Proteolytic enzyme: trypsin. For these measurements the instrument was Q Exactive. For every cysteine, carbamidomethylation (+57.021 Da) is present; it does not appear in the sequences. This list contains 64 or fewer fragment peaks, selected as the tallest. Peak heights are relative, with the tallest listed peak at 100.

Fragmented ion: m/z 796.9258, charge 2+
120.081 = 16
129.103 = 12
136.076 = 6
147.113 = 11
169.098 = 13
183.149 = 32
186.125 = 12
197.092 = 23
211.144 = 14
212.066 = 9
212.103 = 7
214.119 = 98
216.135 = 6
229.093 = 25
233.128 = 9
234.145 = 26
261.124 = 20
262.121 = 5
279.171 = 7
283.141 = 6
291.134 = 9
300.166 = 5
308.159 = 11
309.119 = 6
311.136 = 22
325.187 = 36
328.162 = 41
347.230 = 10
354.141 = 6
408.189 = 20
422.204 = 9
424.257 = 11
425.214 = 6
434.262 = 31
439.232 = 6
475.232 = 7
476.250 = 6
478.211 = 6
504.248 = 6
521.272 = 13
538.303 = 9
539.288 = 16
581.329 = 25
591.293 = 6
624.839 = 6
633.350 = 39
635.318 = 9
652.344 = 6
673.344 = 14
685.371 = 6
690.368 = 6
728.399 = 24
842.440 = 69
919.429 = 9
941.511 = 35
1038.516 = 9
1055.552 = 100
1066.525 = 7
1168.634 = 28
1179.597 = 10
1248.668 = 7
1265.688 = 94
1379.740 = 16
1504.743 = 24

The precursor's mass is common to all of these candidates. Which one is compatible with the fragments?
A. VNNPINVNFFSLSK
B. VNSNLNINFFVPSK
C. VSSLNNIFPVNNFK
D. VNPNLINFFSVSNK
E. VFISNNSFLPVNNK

Choose A, VNNPINVNFFSLSK. Matching b and y ions: 19 for A, 5 for B, 2 for C, 8 for D and 1 for E.

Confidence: 0.99
What each peak is: 120.08 imm. F; 129.10 y1-H2O+; 147.11 y1+; 183.15 int. PI-CO; 186.13 a2+; 197.09 b2-NH3+; 211.14 int. PI; 212.10 int. NP; 214.12 b2+; 216.14 y2-H2O+; 229.09 int. NN; 234.15 y2+; 262.12 int. NF; 300.17 a3+; 311.14 b3-NH3+; 325.19 int. NPI; 328.16 b3+; 347.23 y3+; 408.19 b4-NH3+; 424.26 int. PINV; 425.21 b4+; 434.26 y4+; 439.23 int. NNPI; 475.23 int. NVNF; 521.27 b5-NH3+; 538.30 b5+; 581.33 y5+; 624.84 y11-NH3++; 633.35 y11++; 635.32 b6-NH3+; 652.34 b6+; 685.37 int. PINVNF; 690.37 y12++; 728.40 y6+; 842.44 y7+; 941.51 y8+; 1038.52 y9-NH3+; 1055.55 y9+; 1168.63 y10+; 1248.67 y11-NH3+; 1265.69 y11+; 1379.74 y12+